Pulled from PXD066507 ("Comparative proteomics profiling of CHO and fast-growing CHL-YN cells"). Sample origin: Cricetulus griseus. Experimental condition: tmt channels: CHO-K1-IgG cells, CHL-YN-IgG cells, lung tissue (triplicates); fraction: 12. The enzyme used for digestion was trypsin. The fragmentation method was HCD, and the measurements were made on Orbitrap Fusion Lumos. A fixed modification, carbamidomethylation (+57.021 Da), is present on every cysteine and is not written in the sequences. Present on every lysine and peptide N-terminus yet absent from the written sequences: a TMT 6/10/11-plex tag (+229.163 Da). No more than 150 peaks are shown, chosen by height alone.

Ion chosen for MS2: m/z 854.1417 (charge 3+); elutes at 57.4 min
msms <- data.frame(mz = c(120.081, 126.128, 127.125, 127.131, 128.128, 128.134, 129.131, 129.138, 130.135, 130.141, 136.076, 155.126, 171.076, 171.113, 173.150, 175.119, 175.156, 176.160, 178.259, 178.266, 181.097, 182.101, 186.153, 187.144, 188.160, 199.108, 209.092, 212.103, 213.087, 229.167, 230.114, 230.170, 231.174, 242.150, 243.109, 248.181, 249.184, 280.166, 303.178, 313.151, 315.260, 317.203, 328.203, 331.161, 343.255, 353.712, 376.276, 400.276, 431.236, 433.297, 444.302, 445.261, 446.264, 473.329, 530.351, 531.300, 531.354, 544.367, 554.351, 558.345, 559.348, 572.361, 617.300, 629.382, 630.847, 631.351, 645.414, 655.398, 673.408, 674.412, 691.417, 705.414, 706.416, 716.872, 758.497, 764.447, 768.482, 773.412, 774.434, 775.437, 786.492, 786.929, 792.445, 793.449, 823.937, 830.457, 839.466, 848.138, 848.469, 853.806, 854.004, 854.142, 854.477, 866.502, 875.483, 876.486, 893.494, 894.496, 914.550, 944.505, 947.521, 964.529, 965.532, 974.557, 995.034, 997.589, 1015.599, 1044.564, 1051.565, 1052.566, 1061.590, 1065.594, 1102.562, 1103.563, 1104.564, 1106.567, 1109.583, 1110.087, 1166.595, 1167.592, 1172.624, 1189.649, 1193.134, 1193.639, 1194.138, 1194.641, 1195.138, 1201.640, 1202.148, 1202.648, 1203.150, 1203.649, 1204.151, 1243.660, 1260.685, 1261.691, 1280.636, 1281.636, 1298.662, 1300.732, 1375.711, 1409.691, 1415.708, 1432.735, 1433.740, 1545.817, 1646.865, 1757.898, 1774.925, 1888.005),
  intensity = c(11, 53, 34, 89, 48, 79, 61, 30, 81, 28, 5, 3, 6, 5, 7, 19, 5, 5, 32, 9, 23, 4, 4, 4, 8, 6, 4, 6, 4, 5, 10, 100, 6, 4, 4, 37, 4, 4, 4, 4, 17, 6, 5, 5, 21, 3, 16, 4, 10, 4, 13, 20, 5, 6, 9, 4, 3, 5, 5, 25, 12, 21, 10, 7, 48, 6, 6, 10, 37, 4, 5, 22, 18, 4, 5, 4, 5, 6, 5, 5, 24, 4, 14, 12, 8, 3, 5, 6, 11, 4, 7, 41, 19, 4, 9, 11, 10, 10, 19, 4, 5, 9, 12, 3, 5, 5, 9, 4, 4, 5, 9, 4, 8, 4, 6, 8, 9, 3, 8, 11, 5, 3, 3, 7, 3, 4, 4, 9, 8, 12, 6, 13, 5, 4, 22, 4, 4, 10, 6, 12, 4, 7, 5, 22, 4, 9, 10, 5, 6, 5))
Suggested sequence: LTQTLQTLGDAQSKGEQQR - almost certain, 99%
Modified residues: only the fixed ones
Monoisotopic mass: 2559.4022 Da
Error: +0.4 ppm
Matched intensity: 65%
Bonds covered: 17 of 18
Precursor neutral mass: 2559.403 Da
Ion assignments: 175.119 is y1+, 303.178 is y2+, 431.236 is y3+, 617.300 is y5+, 974.557 is y6+, 1061.590 is y7+, 531.300 is y7++, 1189.649 is y8+, 1260.685 is y9+, 630.847 is y9++, 1375.711 is y10+, 1432.735 is y11+, 716.872 is y11++, 1545.817 is y12+, 773.412 is y12++, 1646.865 is y13+, 823.937 is y13++, 1774.925 is y14+, 1888.005 is y15+, 944.505 is y15++, 995.034 is y16++, 1109.583 is y18++, 343.255 is b1+, 444.302 is b2+, 572.361 is b3+, 673.408 is b4+, 786.492 is b5+, 914.550 is b6+, 1015.599 is b7+, 1300.732 is b10+, 1065.594 is b16++, 1044.564 is y7-NH3+, 1172.624 is y8-NH3+, 1243.660 is y9-NH3+, 1415.708 is y11-NH3+, 1757.898 is y14-NH3+, 554.351 is b3-H2O+, 655.398 is b4-H2O+, 768.482 is b5-H2O+, 997.589 is b7-H2O+, 315.260 is a1+, 544.367 is a3+, 645.414 is a4+, 758.497 is a5+, 848.138 is precursor-H2O+++, 848.469 is precursor-NH3+++, 854.142 is precursor+++, 171.113 is internal-LG, 212.103 is internal-TQ-H2O, 230.114 is internal-TQ, 242.150 is internal-LQ, 313.151 is internal-TQT-H2O, 331.161 is internal-TQT, 230.170 is intact tag, 126.128 is reporter, 127.125 is reporter, 127.131 is reporter, 128.128 is reporter, 128.134 is reporter, 129.131 is reporter, 129.138 is reporter, 130.135 is reporter, 130.141 is reporter, 231.174 is intact tag isotope, 631.351 is y9++ isotope, 674.412 is b4+ isotope, 854.477 is precursor+++ isotope, 1110.087 is y18++ isotope, 1261.691 is y9+ isotope, 1433.740 is y11+ isotope